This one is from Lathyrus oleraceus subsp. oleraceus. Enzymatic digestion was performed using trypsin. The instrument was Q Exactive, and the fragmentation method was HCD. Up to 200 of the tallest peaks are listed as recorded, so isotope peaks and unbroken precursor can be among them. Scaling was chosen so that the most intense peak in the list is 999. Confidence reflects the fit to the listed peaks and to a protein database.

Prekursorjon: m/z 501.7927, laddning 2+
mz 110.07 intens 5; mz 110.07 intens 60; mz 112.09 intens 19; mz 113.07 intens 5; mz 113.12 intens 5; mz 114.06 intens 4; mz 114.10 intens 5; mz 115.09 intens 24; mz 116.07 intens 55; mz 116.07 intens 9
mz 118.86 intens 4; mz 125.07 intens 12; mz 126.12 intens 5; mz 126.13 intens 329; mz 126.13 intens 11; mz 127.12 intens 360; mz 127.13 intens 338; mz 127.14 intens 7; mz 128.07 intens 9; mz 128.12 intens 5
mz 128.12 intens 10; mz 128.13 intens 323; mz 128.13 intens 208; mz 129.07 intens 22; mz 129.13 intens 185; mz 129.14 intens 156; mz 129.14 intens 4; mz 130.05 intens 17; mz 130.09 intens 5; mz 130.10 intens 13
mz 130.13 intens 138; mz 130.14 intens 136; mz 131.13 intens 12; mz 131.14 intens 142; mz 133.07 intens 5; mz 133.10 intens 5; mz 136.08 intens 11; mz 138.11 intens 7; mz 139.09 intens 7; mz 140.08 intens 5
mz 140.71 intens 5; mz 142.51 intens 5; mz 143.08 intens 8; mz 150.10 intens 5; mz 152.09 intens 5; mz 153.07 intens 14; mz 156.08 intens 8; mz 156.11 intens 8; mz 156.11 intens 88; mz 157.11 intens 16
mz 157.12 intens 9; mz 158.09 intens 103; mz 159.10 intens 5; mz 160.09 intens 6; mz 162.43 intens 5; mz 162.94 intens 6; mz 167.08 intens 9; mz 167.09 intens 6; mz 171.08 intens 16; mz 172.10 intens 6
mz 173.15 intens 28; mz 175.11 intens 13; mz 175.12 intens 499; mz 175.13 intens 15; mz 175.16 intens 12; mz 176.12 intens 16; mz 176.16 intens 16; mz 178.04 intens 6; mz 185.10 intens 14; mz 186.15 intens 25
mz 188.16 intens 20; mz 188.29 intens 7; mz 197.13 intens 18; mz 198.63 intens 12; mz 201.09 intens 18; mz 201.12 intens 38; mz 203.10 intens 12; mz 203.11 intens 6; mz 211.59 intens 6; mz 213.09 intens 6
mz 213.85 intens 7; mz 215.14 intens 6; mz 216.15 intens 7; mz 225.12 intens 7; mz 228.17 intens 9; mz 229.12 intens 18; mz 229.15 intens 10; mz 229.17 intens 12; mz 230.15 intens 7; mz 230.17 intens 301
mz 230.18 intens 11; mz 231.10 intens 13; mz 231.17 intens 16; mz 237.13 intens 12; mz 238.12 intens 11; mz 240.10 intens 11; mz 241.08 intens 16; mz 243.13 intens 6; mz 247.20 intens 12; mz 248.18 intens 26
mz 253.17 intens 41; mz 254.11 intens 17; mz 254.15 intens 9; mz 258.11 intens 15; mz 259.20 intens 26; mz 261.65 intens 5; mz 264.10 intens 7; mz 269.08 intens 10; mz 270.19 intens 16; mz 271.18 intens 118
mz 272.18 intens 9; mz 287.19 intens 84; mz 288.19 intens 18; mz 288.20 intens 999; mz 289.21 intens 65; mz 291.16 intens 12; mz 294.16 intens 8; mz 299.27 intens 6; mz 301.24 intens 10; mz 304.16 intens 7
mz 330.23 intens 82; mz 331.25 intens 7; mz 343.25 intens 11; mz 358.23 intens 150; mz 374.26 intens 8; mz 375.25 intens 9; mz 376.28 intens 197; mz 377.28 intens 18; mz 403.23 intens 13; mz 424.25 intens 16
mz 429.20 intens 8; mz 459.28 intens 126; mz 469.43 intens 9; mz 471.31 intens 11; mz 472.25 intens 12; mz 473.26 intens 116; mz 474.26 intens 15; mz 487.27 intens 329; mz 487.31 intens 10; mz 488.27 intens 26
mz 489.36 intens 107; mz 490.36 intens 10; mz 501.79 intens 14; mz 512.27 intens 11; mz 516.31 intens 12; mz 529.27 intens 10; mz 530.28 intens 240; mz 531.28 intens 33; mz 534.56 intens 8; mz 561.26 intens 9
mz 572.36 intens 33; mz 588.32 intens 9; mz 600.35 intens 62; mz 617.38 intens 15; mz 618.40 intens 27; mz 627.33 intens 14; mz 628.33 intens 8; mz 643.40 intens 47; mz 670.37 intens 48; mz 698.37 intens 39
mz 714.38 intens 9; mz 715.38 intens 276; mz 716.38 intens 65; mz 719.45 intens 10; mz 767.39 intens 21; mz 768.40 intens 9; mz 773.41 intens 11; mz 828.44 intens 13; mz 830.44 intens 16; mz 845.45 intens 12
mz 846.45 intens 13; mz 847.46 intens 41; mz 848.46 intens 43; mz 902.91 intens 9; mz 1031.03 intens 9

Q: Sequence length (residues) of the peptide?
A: It has 7 residues.

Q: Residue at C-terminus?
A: Arginine, i.e. R.

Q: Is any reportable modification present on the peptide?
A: Yes. What should be reported: a TMT 6/10/11-plex tag on the N-terminus.

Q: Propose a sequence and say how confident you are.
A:
1. (+229.16)-GAEIDIR - 98%

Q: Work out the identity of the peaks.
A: y1 = 175.12, y2 = 288.20, y3 = 403.23, y4 = 516.31, b1 = 287.19, b2 = 358.23, b3 = 487.27, b4 = 600.35, b5 = 715.38, y1-H2O = 157.11, y1-NH3 = 158.09, y2-H2O = 270.19, y2-NH3 = 271.18, a1 = 259.20, a2 = 330.23, a3 = 459.28, a4 = 572.36, prec 2+ = 501.79, int AE = 201.09, int ID-CO = 201.12, int EI-CO = 215.14, int EI-H2O = 225.12, int ID = 229.12, int EI = 243.13, int AEID = 429.20, R-NH3 immonium = 112.09, cleaved tag = 230.17, tag reporter = 126.12, tag reporter = 126.13, tag reporter = 126.13, tag reporter = 127.12, tag reporter = 127.13, tag reporter = 127.14, tag reporter = 128.12, tag reporter = 128.13, tag reporter = 128.13, tag reporter = 129.13, tag reporter = 129.14, tag reporter = 129.14, tag reporter = 130.13, tag reporter = 130.14, tag reporter = 131.13, tag reporter = 131.14, y1-NH3 isotope = 159.10, y1 isotope = 176.12, cleaved tag isotope = 231.17, y2-NH3 isotope = 272.18, y2 isotope = 289.21, b3 isotope = 488.27, b5 isotope = 716.38

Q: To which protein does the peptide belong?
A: phosphoribosylformylglycinamidine synthase (KIW84_070666, A0A9D4VG90, Pisum sativum), residues 620 to 626.